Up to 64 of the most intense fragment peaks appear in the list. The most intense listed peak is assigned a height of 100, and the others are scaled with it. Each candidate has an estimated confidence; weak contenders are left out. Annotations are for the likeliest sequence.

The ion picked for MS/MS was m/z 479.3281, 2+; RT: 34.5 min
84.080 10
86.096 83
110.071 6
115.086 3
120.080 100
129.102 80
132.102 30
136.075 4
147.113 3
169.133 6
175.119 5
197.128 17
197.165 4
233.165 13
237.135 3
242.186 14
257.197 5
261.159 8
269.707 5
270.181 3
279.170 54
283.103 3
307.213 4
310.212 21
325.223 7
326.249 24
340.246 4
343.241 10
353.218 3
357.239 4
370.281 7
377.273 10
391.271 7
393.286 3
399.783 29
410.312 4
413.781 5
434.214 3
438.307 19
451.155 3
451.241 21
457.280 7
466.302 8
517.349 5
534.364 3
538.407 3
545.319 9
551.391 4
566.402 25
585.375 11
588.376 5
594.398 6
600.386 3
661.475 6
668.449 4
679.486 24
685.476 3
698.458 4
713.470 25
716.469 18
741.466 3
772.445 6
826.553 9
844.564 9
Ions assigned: 84.08: Imm-K-NH3; 86.10: Imm-L/I; 120.08: Imm-F; 132.10: y1; 169.13: internal PV-CO; 197.13: internal PV; 242.19: b2; 257.20: internal KK; 261.16: y2-H2O; 279.17: y2; 310.21: internal PVI; 325.22: internal KPV; 340.25: b6++; 370.28: b3; 413.78: b7++; 438.31: internal KPVI; 457.28: internal PVIF; 538.41: a5; 566.40: b5; 588.38: y5; 661.48: b6-H2O; 679.49: b6; 716.47: y6; 826.55: b7; 844.56: y7
Sequences that fit: {"LKKPVIFL": "99%"}
Elemental formula: C49H84N10O9
Calculated mass: 956.6423 Da
Mass error: -0.7 ppm
Matched intensity: 59%
Order not fixed by the main ion series: P4-V5

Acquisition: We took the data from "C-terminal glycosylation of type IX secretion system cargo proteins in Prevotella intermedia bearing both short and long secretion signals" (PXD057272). The sample derives from Prevotella intermedia ATCC 25611 = DSM 20706. Sample details: strain: ATCC 25611; medium: brain-heart infusion and tryptic soy broth with hemin, vitamin K and cysteine; time: 24 h growth. Digestion enzyme: trypsin. The data come from Orbitrap Fusion Lumos.